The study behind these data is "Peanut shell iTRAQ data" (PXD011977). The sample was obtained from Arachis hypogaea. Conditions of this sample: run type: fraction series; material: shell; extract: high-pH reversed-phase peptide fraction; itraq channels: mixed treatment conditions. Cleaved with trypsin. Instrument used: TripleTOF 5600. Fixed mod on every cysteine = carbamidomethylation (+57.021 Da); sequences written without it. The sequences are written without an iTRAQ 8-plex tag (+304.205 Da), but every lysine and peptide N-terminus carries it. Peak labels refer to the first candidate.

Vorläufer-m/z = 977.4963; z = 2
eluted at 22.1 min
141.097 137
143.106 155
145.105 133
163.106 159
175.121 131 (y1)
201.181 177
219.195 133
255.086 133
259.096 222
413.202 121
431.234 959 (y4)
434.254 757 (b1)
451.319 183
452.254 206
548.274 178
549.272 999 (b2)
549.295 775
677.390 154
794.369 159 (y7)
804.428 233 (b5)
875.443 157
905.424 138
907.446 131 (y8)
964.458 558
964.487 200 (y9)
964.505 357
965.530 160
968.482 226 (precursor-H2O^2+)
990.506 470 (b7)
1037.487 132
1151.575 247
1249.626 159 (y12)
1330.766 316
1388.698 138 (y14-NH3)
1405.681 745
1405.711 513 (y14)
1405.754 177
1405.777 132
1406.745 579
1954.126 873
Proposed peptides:
- EN[+0.9840]GVVADGITFDQGAR | secure
Mods: deamidation on N2; Molecular formula: C76[13C]7H132N23[15N]O30; Theoretical neutral mass: 1952.9746 Da; Precursor mass error: +1.7 ppm; Intensity explained: 41%; Bond coverage: 9 of 15; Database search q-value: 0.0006